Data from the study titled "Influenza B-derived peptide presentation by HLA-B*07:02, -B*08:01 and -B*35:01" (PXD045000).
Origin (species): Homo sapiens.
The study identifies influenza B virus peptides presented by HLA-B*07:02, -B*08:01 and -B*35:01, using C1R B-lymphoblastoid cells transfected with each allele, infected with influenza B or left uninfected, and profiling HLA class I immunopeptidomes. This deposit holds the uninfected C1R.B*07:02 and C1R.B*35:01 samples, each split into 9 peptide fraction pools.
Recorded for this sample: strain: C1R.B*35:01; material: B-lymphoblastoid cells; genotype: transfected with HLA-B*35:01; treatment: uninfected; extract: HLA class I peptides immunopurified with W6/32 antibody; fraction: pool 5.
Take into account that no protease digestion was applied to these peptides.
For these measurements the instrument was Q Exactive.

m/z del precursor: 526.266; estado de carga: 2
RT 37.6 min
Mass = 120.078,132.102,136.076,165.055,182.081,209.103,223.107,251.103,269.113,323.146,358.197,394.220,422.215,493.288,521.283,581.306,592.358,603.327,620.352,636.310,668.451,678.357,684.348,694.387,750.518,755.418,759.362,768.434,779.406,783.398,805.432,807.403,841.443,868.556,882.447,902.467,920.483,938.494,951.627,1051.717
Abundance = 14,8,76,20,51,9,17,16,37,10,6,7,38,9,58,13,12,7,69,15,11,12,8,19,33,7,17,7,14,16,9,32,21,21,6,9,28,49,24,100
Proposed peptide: HANVVVYSY
Posterior probability: 0.99
Mods: none | Formula: C49H70N12O14 | Matched intensity: 43% | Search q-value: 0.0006 | Source protein: General transcription and DNA repair factor IIH helicase subunit XPD (ERCC2, P18074) | Location: 201-209 | Organism: Homo sapiens | Measured neutral mass: 1050.517 Da
Identified fragments:
  136.076 imm(Y)
  182.081 y1
  209.103 b2
  251.103 y2-H2O
  269.113 y2
  323.146 b3
  394.220 a4
  422.215 b4
  493.288 a5
  521.283 b5
  592.358 a6
  603.327 b6-NH3
  620.352 b6